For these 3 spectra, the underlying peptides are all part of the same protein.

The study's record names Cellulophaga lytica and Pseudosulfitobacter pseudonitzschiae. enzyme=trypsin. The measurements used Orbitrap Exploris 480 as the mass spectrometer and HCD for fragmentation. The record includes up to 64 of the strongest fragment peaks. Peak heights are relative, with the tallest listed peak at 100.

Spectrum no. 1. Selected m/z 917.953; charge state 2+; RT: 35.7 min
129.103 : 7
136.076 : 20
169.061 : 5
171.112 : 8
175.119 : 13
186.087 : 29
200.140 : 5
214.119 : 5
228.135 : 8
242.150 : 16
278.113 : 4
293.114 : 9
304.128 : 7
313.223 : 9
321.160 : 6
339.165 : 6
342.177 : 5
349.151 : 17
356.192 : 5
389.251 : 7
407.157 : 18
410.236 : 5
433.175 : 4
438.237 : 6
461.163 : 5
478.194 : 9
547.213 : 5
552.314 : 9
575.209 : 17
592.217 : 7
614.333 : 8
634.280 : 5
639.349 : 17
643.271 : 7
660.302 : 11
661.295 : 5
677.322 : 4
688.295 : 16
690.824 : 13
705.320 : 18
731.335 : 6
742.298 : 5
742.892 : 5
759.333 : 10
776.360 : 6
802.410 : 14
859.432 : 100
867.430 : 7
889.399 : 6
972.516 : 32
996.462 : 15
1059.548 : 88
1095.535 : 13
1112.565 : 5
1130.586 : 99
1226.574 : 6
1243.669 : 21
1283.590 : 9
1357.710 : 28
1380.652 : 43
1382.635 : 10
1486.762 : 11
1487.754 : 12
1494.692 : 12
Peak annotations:
ion	m/z
y1	175.12
y3	389.25
y4	552.31
y5	639.35
y6	802.41
y7	859.43
y8	972.52
y9	1059.55
y10	1130.59
y11	1243.67
y12	1357.71
y13	1486.76
b2	186.09
b3	349.15
b4	478.19
b6	705.32
b7	776.36
b12	1283.59
y10-H2O	1112.57
b2-NH3	169.06
b4-NH3	461.16
b5-NH3	575.21
b6-NH3	688.30
b7-NH3	759.33
a3	321.16
a6	677.32
NL-CO internal	200.14
NL internal	228.14
NY internal	278.11
YE internal	293.11
NYE internal	407.16
imm(Y)	136.08
y13 isotope	1487.75
Peptide: ANYENLASIGYSYTIR
Confidence in the match: secure, 99%
Probably co-isolated: IGAVNPGMVETEFSEVR, charge 2, m/z 917.96; its peaks: b2 171.11, b3 242.15, y8 996.46, y9 1095.54, y10 1226.57, y12 1380.65, y13 1494.69

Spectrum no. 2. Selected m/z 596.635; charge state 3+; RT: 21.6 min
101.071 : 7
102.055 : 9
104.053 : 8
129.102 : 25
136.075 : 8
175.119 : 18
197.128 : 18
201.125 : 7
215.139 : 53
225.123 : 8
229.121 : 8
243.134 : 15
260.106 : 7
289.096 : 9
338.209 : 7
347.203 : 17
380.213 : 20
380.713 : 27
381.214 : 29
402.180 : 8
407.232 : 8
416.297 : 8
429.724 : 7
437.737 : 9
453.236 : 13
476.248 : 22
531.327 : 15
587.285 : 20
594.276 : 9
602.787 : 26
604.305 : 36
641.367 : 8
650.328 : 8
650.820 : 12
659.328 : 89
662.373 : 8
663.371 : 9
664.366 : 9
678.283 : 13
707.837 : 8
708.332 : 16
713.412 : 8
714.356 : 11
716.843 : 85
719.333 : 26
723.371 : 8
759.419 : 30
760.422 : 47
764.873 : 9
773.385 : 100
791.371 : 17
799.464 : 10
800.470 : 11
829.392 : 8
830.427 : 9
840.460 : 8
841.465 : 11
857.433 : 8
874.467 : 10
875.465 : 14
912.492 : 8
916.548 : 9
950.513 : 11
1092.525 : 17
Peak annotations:
ion	m/z
y1	175.12
y3	347.20
y4	476.25
y5	604.31
y6	719.33
y10 2+	602.79
y11 2+	659.33
y12 2+	716.84
y13 2+	773.39
b2	243.13
y7-NH3 2+	402.18
y10-NH3 2+	594.28
y11-H2O 2+	650.33
y11-NH3 2+	650.82
y12-H2O 2+	707.84
y12-NH3 2+	708.33
y13-NH3 2+	764.87
b2-H2O	225.12
b3-H2O	338.21
b4-H2O	453.24
b8-H2O	950.51
a1	102.06
a2	215.14
imm(Q)	101.07
Peptide: ELLDIRNNTDQEATR
Confidence in the match: secure, 99%

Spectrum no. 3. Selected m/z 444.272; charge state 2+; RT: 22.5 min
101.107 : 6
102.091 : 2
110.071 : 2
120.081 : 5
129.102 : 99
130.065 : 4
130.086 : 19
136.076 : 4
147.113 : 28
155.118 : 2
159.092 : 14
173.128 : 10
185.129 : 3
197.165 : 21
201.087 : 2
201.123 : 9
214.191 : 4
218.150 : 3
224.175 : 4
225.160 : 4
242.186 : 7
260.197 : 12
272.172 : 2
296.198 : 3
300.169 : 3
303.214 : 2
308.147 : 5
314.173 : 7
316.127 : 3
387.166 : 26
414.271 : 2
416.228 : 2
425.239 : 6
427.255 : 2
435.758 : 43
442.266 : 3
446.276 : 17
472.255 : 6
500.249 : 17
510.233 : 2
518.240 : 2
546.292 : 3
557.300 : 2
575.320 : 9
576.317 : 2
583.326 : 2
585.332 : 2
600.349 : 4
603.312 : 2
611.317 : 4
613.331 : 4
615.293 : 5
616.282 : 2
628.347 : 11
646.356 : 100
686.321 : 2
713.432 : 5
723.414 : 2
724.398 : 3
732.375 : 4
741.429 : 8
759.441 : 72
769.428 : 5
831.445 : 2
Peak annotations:
ion	m/z
y1	147.11
y2	260.20
y3	446.28
y4	575.32
y5	646.36
y6	759.44
b2	242.19
b4	442.27
b5	628.35
b6	741.43
y1-H2O	129.10
y1-NH3	130.09
b2-H2O	224.18
b2-NH3	225.16
b3-NH3	296.20
b4-NH3	425.24
b5-NH3	611.32
b6-H2O	723.41
b6-NH3	724.40
a1	101.11
a2	214.19
a4	414.27
a5	600.35
a6	713.43
parent-NH3 2+	435.76
IA internal	185.13
AE internal	201.09
WL internal	300.17
IAE internal	314.17
EW internal	316.13
AEW internal	387.17
IAEW internal	500.25
imm(W)	159.09
Peptide: KIAEWLK
Confidence in the match: secure, 99%

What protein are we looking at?
Uncharacterized protein (Celly_2077, F0REC3, Cellulophaga lytica).

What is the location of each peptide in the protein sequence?
ELLDIRNNTDQEATR (37-51), ANYENLASIGYSYTIR (434-449), KIAEWLK (480-486).

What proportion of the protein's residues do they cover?
covered=38; length=501 residues; coverage=8%